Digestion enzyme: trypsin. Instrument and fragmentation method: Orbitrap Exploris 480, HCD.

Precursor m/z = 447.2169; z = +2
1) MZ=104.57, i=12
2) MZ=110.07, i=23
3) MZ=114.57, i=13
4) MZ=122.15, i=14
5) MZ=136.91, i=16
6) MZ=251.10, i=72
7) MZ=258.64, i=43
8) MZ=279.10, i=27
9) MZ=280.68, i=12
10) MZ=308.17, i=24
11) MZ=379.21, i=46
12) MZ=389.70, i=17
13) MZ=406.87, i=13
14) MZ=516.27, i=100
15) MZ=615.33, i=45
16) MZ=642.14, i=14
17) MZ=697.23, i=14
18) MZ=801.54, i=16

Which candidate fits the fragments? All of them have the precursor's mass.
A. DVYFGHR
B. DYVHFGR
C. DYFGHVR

B, which is DYVHFGR.

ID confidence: confident
Annotation:
- 379.21: y3
- 516.27: y4
- 258.64: y4++
- 615.33: y5
- 308.17: y5++
- 389.70: y6++
- 279.10: b2
- 251.10: a2
- 110.07: immonium H